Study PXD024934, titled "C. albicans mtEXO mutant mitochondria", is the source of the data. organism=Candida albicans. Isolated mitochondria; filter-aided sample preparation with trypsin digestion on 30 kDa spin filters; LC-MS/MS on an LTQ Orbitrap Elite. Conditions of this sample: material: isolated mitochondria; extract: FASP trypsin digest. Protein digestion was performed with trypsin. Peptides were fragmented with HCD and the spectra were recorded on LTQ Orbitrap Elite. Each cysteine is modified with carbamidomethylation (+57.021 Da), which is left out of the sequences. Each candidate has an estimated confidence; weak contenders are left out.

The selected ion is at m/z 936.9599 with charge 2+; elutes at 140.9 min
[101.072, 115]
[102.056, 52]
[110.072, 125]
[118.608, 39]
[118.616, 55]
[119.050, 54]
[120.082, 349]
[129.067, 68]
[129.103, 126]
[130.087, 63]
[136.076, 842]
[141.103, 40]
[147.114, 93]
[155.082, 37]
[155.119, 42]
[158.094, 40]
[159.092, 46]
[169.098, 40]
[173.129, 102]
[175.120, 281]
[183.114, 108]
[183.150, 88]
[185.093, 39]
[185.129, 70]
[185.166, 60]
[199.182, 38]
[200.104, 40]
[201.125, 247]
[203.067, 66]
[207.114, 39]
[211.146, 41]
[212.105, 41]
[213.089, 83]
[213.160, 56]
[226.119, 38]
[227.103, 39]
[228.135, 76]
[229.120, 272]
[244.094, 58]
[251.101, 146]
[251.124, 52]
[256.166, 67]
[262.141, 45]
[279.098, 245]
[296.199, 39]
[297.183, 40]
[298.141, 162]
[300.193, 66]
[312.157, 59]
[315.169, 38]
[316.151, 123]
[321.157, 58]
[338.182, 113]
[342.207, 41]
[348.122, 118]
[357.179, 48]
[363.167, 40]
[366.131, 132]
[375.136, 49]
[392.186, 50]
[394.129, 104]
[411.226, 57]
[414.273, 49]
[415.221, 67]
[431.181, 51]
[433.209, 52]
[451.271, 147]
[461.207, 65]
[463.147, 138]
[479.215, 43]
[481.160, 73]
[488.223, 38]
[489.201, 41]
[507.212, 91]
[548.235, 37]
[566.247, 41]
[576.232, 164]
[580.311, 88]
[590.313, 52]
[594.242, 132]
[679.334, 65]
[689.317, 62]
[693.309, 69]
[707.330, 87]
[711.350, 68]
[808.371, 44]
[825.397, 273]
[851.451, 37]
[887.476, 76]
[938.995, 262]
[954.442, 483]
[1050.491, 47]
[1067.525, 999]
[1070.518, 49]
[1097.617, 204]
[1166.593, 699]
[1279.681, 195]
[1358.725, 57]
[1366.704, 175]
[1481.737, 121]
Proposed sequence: LDYDSLVIENMELYR
Match confidence: 99%
Modifications: none
Formula: C83H129N19O28S
Monoisotopic mass: 1871.8975 Da
Error: +4.1 ppm
Bond coverage: 13 of 14
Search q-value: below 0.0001
Protein's organism: Candida albicans
Stretches of unproven order: L1-D2
Labelled peaks: 102.056 immonium E | 136.076 immonium Y | 158.094 y1-NH3 | 175.120 y1 | 185.166 int. LV-CO | 201.125 a2 | 203.067 int. DS | 213.160 int. LV | 229.120 b2 | 244.094 int. EN | 279.098 int. DY | 298.141 int. DSL-H2O | 300.193 int. SLV | 316.151 int. DSL | 321.157 y2-NH3 | 338.182 y2 | 342.207 int. VIE | 348.122 int. YDS-H2O | 357.179 int. IEN | 366.131 int. YDS | 375.136 int. ENM | 392.186 b3 | 394.129 int. DYD | 415.221 int. DSLV | 451.271 y3 | 479.215 a4 | 481.160 int. DYDS | 488.223 int. IENM | 489.201 b4-H2O | 507.212 b4 | 566.247 a5 | 576.232 b5-H2O | 580.311 y4 | 594.242 b5 | 679.334 a6 | 689.317 b6-H2O | 707.330 b6 | 711.350 y5 | 808.371 y6-NH3 | 825.397 y6 | 954.442 y7 | 1050.491 y8-NH3 | 1067.525 y8 | 1166.593 y9 | 1279.681 y10 | 1366.704 y11 | 1481.737 y12